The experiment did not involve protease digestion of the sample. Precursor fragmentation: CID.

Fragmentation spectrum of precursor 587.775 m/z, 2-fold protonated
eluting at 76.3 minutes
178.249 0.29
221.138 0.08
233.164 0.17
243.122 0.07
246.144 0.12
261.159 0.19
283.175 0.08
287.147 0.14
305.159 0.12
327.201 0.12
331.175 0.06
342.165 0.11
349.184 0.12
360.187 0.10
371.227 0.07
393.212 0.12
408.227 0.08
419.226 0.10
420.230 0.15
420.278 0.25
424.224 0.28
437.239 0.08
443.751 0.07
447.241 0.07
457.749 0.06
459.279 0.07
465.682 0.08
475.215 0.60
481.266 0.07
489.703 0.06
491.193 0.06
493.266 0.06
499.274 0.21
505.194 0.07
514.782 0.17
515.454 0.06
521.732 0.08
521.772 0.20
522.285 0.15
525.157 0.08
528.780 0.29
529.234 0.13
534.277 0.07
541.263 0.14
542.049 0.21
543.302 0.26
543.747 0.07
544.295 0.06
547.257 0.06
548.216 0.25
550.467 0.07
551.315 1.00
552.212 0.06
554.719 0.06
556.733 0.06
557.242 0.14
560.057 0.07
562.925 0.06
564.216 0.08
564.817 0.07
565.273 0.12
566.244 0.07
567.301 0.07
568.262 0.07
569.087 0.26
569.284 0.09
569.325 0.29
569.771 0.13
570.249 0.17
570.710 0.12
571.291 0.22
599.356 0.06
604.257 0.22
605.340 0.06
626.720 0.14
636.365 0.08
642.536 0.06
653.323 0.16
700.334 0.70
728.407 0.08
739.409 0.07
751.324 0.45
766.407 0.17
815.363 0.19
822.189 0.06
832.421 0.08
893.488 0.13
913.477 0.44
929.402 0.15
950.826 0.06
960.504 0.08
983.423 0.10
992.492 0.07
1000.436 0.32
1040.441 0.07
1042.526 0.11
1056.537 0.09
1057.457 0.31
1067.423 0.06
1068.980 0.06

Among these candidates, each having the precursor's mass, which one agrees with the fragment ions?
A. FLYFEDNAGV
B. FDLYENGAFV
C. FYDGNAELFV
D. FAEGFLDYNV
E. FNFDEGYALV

Answer A: FLYFEDNAGV. Matches among the b and y ions: 13 for A, 2 for B, 1 for C, 1 for D and 2 for E.

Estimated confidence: near certain
What each peak is:
m/z 233.164: a2+
m/z 246.144: y3+
m/z 261.159: b2+
m/z 360.187: y4+
m/z 424.224: b3+
m/z 475.215: y5+
m/z 571.291: b4+
m/z 604.257: y6+
m/z 700.334: b5+
m/z 751.324: y7+
m/z 815.363: b6+
m/z 929.402: b7+
m/z 1000.436: b8+
m/z 1040.441: b9-NH3+
m/z 1057.457: b9+